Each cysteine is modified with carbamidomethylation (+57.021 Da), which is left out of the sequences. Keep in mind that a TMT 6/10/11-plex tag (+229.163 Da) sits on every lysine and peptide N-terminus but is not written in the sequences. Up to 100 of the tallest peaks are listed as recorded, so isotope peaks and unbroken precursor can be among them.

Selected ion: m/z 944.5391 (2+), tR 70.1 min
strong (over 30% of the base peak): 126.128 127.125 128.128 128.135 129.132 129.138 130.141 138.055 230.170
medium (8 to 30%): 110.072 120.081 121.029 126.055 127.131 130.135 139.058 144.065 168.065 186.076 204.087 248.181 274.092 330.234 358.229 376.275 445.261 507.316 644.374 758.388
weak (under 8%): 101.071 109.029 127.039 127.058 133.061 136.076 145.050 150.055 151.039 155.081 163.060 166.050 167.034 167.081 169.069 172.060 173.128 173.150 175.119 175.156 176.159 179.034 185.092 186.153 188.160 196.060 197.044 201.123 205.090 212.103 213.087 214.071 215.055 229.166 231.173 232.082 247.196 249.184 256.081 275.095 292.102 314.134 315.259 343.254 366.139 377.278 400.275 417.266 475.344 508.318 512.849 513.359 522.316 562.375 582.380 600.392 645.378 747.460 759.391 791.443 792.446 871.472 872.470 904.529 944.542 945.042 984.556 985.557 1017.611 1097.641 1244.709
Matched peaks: 376.275 -> y1 +K | 507.316 -> y2 +M | 644.374 -> y3 +H | 791.443 -> y4 +F | 904.529 -> y5 +L | 1017.611 -> y6 +L | 358.229 -> b1 +Q | 445.261 -> b2 +S | 758.388 -> b5 +PTD | 871.472 -> b6 +I | 984.556 -> b7 +L | 1097.641 -> b8 +L | 1244.709 -> b9 +F | 330.234 -> a1 | 417.266 -> a2 | 944.542 -> precursor++ | 314.134 -> internal-PTD | 101.071 -> immonium Q | 110.072 -> immonium H | 120.081 -> immonium F | 230.170 -> tag ion | 126.128 -> tag reporter | 127.125 -> tag reporter | 127.131 -> tag reporter | 128.128 -> tag reporter | 128.135 -> tag reporter | 129.132 -> tag reporter | 129.138 -> tag reporter | 130.135 -> tag reporter | 130.141 -> tag reporter | 231.173 -> tag ion iso1 | 377.278 -> y1 iso1 | 508.318 -> y2 iso1 | 645.378 -> y3 iso1 | 759.391 -> b5 iso1 | 792.446 -> y4 iso1 | 872.470 -> b6 iso1 | 945.042 -> precursor++ iso1 | 985.557 -> b7 iso1
Top hit: QSPTDILLFHMK
Est. probability: 99%
Next best: n/a
Calculated mass: 1887.0694 Da
Precursor mass error: -3.0 ppm
Matched intensity: 57%
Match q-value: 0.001
Source protein: Collagen alpha-2(VI) chain (COL6A2, P12110)
Protein positions: 60-71
Organism: Homo sapiens
Peptide ends: one end was not made by the enzyme

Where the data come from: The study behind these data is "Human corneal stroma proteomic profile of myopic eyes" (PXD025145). Organism of origin: Homo sapiens. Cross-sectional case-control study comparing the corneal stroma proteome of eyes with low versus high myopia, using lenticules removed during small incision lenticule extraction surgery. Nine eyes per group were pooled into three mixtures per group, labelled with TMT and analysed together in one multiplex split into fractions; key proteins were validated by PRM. Sample details: run type: fraction series; material: corneal stroma tissue (surgical lenticule); clinical group: myopia; tmt channels: low myopia (3 pools) and high myopia (3 pools); fraction: fraction 14. Digested with trypsin. These are HCD spectra acquired on Q Exactive.